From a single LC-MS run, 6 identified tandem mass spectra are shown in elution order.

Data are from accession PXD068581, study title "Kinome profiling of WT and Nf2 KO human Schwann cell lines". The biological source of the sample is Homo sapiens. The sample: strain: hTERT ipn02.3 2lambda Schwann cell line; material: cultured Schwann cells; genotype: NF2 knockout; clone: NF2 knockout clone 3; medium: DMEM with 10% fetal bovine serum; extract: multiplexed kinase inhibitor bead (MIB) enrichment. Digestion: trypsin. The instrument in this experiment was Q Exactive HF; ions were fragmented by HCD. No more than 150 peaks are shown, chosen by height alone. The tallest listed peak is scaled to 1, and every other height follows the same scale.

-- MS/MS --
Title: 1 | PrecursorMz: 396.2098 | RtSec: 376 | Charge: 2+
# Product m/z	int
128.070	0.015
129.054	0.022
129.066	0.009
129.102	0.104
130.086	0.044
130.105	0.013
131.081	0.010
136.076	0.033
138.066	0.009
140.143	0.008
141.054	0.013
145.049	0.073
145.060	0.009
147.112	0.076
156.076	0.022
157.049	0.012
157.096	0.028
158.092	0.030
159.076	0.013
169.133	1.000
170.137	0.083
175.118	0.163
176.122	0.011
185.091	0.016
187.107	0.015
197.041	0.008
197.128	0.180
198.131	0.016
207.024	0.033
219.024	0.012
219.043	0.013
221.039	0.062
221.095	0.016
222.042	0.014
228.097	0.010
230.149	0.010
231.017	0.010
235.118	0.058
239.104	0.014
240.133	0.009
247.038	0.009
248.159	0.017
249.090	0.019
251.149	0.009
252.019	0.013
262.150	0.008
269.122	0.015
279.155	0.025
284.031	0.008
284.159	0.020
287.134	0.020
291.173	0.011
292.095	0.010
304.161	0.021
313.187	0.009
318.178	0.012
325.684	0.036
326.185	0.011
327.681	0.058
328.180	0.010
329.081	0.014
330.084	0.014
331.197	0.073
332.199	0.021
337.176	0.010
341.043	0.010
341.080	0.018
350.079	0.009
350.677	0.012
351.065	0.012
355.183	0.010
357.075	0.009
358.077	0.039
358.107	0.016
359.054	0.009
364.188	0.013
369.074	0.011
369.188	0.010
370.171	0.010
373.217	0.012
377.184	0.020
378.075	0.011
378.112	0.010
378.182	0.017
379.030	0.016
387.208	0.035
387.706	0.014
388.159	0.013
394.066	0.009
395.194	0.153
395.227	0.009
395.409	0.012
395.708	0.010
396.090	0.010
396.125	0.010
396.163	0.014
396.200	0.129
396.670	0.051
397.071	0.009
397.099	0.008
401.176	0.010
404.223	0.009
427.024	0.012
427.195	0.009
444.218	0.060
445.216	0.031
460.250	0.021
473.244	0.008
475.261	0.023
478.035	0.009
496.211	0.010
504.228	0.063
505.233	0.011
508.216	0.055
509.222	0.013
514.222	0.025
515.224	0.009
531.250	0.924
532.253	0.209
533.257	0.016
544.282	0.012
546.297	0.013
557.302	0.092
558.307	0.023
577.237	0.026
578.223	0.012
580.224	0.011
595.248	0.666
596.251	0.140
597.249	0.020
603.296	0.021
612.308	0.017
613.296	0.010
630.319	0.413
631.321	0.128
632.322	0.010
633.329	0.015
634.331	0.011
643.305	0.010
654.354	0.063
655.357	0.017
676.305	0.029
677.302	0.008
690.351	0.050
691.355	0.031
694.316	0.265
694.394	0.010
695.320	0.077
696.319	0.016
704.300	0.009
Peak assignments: 158.092 (y1-NH3), 175.118 (y1), 176.122 (y1 M+1), 235.118 (b2), 279.155 (y5 2+), 327.681 (y6 2+), 328.180 (y6 2+ M+1), 373.217 (y3), 387.208 (p-H2O 2+), 387.706 (p-H2O 2+ M+1), 460.250 (y4), 557.302 (y5), 558.307 (y5 M+1), 654.354 (y6), 655.357 (y6 M+1)
Candidate sequences:
* HPPSPTR - 0.90
Modifications: none
Monoisotopic mass: 790.4086 Da
Matched intensity: 9%
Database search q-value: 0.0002
Protein: Extracellular matrix protein 1 (ECM1, Q16610)
Location: 386-392
Organism: Homo sapiens

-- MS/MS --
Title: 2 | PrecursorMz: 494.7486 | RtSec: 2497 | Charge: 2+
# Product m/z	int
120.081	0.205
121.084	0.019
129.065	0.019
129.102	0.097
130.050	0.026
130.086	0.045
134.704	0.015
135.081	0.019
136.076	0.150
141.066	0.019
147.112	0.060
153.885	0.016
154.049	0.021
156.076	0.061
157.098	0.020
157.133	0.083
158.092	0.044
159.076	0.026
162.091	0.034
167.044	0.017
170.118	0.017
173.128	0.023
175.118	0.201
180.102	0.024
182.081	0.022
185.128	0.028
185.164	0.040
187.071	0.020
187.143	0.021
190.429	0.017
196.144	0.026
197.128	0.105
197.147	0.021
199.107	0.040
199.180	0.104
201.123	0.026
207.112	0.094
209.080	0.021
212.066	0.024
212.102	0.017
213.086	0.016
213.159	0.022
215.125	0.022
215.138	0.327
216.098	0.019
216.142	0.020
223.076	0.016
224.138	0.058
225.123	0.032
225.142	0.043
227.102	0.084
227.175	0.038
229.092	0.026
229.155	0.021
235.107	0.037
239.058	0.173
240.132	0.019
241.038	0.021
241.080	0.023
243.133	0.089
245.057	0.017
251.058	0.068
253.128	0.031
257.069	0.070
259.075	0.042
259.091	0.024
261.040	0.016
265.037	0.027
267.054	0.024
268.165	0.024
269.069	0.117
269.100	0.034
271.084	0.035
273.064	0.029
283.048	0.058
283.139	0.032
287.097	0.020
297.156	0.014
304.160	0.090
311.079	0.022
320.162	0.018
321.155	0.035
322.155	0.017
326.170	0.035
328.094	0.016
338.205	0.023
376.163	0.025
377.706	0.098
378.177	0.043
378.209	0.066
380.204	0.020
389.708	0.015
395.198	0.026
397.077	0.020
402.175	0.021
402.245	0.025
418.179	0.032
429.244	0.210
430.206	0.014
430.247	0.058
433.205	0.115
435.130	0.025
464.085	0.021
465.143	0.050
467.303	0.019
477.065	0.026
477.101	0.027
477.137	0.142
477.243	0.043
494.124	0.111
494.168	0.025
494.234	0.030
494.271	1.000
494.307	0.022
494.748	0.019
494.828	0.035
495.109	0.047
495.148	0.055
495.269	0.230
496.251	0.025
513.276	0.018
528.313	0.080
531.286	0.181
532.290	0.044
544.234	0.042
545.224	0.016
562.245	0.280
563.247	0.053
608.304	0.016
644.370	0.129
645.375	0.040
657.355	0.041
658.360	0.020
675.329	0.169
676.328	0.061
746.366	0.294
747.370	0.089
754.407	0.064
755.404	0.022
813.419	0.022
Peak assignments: 158.092 (y1-NH3), 175.118 (y1), 215.138 (a2), 216.142 (a2 M+1), 225.123 (b2-H2O), 243.133 (b2), 304.160 (y2), 433.205 (y3), 494.748 (p 2+), 544.234 (y4-H2O), 562.245 (y4), 563.247 (y4 M+1), 675.329 (y5), 676.328 (y5 M+1), 746.366 (y6), 747.370 (y6 M+1)
Candidate sequences:
* ELALEEER - 0.99
Modifications: none
Monoisotopic mass: 987.4873 Da
Matched intensity: 23%
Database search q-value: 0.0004
Protein: Beclin-1 (BECN1, Q14457)
Location: 186-193
Organism: Homo sapiens

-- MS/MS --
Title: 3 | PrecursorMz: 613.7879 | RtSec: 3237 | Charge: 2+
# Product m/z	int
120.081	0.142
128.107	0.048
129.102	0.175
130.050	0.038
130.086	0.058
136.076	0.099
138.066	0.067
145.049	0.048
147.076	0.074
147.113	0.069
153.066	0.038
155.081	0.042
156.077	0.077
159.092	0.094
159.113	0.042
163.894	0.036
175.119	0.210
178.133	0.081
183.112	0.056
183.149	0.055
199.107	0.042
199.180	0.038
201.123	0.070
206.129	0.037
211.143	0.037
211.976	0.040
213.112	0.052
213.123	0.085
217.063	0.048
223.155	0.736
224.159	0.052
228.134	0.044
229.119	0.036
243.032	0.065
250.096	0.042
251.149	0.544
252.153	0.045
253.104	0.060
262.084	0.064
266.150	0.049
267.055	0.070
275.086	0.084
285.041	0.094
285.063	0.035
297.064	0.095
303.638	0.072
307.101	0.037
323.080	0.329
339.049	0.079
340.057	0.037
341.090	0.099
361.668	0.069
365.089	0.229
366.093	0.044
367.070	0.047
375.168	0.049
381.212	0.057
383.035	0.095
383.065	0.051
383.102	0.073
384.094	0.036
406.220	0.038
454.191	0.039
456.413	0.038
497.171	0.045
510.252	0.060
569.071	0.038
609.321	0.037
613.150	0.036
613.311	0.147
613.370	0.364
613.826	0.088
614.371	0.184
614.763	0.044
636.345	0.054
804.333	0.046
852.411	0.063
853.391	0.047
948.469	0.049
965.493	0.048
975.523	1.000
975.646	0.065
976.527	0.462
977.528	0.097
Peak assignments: 120.081 (immonium F), 129.102 (y1-H2O), 130.086 (y1-NH3), 147.113 (y1), 262.084 (b2), 375.168 (b3), 381.212 (y3), 510.252 (y4), 609.321 (y5), 852.411 (y7), 948.469 (y8-NH3), 965.493 (y8)
Candidate sequences:
* M[Oxidation]NLENVESFK - 0.90
Modifications: oxidation on M1
Monoisotopic mass: 1225.5649 Da
Matched intensity: 10%
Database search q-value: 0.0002
Protein: TGF-beta receptor type-2 (TGFBR2, P37173)
Location: 434-443
Organism: Homo sapiens

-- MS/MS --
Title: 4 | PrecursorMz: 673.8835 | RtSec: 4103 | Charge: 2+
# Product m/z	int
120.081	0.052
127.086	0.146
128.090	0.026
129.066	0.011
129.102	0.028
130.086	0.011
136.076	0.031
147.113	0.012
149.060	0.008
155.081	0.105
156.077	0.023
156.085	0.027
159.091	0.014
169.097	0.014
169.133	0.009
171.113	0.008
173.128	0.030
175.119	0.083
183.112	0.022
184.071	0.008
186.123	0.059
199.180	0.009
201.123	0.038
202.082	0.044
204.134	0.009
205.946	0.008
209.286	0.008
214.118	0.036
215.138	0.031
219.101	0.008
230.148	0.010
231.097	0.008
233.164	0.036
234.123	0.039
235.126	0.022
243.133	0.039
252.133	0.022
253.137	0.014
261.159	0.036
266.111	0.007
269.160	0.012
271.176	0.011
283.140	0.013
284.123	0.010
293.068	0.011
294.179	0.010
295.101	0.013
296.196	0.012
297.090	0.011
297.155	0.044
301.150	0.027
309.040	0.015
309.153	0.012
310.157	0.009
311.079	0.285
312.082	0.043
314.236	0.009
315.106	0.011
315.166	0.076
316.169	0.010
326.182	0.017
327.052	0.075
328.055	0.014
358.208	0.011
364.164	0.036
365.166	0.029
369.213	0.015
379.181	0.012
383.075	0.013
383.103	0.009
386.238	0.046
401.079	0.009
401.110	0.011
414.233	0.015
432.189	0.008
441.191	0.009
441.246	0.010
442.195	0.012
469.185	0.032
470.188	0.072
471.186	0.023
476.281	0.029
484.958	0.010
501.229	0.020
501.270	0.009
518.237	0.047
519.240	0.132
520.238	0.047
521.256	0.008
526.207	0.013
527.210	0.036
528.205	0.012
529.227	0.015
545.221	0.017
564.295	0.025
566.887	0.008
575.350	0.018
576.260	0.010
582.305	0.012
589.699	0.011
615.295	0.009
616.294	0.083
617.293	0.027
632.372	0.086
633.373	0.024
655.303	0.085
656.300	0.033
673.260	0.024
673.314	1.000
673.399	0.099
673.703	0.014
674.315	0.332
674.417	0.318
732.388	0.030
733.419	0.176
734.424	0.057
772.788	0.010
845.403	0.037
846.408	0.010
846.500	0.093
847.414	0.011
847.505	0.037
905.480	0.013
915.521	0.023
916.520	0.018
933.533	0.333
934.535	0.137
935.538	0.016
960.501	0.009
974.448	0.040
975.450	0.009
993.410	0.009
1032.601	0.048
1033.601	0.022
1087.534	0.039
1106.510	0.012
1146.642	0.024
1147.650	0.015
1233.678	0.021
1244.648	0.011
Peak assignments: 173.128 (a2), 175.119 (y1), 183.112 (b2-H2O), 201.123 (b2), 271.176 (y2-NH3), 283.140 (int. SNV-H2O), 297.155 (b3-H2O), 301.150 (int. SNV), 315.166 (b3), 316.169 (b3 M+1), 358.208 (y7-H2O 2+), 386.238 (a4), 414.233 (b4), 476.281 (y4), 501.270 (b5), 575.350 (y5), 632.372 (y6), 633.373 (y6 M+1), 733.419 (y7), 734.424 (y7 M+1), 846.500 (y8), 847.505 (y8 M+1), 915.521 (y9-H2O), 916.520 (y9-H2O M+1), 933.533 (y9), 934.535 (y9 M+1), 935.538 (y9 M+2), 1032.601 (y10), 1033.601 (y10 M+1), 1146.642 (y11), 1147.650 (y11 M+1), 1233.678 (y12)
Candidate sequences:
* LSNVSLTGVSTIR - 0.99
Modifications: none
Monoisotopic mass: 1345.7565 Da
Matched intensity: 26%
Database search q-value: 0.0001
Protein: Serine/threonine-protein kinase D1 (PRKD1, Q15139)
Location: 204-216
Organism: Homo sapiens

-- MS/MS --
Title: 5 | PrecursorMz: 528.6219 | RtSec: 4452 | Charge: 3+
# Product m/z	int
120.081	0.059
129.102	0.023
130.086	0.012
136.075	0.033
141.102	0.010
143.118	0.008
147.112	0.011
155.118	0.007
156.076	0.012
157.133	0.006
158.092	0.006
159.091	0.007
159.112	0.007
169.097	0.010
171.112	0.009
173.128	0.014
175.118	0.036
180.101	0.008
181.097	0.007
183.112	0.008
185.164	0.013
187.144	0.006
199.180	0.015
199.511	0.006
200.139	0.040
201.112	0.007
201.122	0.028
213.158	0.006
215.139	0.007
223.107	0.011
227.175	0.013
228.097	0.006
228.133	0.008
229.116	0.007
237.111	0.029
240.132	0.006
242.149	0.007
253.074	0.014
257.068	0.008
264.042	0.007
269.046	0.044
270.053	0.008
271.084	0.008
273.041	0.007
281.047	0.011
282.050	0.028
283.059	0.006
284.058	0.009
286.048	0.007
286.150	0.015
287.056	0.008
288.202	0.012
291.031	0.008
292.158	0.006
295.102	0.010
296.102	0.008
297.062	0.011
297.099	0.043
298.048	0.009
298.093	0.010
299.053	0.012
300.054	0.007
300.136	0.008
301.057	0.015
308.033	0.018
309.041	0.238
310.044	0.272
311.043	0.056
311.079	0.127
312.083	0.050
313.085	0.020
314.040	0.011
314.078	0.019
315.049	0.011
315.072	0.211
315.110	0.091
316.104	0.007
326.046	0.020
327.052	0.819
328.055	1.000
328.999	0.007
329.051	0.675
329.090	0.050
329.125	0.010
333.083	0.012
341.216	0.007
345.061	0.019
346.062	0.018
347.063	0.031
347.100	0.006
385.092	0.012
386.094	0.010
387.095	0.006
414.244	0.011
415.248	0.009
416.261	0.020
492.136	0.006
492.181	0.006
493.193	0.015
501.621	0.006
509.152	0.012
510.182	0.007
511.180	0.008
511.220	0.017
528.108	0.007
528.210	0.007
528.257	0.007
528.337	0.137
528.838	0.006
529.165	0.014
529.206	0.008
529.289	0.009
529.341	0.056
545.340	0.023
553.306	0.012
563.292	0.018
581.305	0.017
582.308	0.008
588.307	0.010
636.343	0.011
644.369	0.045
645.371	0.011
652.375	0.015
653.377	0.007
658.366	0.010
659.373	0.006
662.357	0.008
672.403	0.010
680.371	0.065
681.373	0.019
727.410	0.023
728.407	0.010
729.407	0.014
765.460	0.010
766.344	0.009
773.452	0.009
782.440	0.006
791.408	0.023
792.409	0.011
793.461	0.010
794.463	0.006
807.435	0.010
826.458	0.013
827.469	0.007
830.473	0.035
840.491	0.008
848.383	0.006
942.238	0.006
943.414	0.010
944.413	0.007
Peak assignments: 158.092 (y1-NH3), 175.118 (y1), 286.150 (b2), 416.261 (y3), 553.306 (a5), 563.292 (b5-H2O), 581.305 (b5), 582.308 (b5 M+1), 644.369 (y5), 645.371 (y5 M+1), 652.375 (a6), 653.377 (a6 M+1), 662.357 (b6-H2O), 680.371 (b6), 681.373 (b6 M+1), 727.410 (y6-CH4SO), 728.407 (y6-CH4SO M+1), 765.460 (a7), 791.408 (y6), 792.409 (y6 M+1), 793.461 (b7), 794.463 (b7 M+1), 840.491 (y7-CH4SO)
Candidate sequences:
* ERPPTVIM[Oxidation]DLIQR - 0.90
Modifications: oxidation on M8
Monoisotopic mass: 1582.8501 Da
Matched intensity: 7%
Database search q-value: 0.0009
Protein: Serine/threonine-protein kinase TAO2 (TAOK2, Q9UL54)
Location: 284-296
Organism: Homo sapiens

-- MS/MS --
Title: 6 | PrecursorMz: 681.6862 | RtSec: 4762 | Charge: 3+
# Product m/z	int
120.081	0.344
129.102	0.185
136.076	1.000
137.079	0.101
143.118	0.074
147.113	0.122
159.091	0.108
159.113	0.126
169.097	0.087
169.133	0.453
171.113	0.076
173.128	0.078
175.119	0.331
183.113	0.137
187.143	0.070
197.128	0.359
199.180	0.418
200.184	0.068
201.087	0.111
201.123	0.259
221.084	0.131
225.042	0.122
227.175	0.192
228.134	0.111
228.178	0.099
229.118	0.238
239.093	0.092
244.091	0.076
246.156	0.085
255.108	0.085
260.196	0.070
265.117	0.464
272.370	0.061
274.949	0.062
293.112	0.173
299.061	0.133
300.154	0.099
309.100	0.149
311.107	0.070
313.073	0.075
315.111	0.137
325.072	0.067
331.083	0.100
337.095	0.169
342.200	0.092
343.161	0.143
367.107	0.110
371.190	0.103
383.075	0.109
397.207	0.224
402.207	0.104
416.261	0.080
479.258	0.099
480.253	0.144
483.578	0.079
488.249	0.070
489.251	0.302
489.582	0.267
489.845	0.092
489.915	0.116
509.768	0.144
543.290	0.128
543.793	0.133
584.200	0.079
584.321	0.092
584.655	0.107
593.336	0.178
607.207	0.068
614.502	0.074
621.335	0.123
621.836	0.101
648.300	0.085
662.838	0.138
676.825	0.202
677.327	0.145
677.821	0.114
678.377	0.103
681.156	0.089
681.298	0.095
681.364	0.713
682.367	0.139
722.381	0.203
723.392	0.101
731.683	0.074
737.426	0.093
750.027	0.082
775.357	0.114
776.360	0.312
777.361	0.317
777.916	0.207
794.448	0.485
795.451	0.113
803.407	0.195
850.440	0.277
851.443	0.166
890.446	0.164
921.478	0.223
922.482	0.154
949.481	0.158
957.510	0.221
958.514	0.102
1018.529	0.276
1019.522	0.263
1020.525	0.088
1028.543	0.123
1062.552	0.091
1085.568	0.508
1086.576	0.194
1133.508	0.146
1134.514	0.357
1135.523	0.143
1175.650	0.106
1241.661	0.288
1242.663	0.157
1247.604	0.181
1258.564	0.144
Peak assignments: 136.076 (immonium Y), 137.079 (immonium Y M+1), 175.119 (y1), 228.134 (int. VGA), 246.156 (y2), 265.117 (a2), 293.112 (b2), 300.154 (int. VAE), 371.190 (int. AEIG), 397.207 (int. EPVA), 479.258 (y8 2+), 543.290 (y10 2+), 543.793 (y10 2+ M+1), 584.321 (y17 3+), 584.655 (y17 3+ M+1), 621.335 (y12 2+), 621.836 (y12 2+ M+1), 737.426 (y6), 777.916 (y15 2+), 794.448 (y7), 795.451 (y7 M+1), 890.446 (b17-H2O 2+), 957.510 (y8), 958.514 (y8 M+1), 1028.543 (y9), 1085.568 (y10), 1086.576 (y10 M+1), 1241.661 (y12), 1242.663 (y12 M+1)
Candidate sequences:
* YEPVAEIGVGAYGTVYKAR - 0.99
Modifications: none
Monoisotopic mass: 2042.0473 Da
Matched intensity: 31%
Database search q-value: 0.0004
Protein: Cyclin-dependent kinase 4 (CDK4, P11802)
Location: 6-24
Organism: Homo sapiens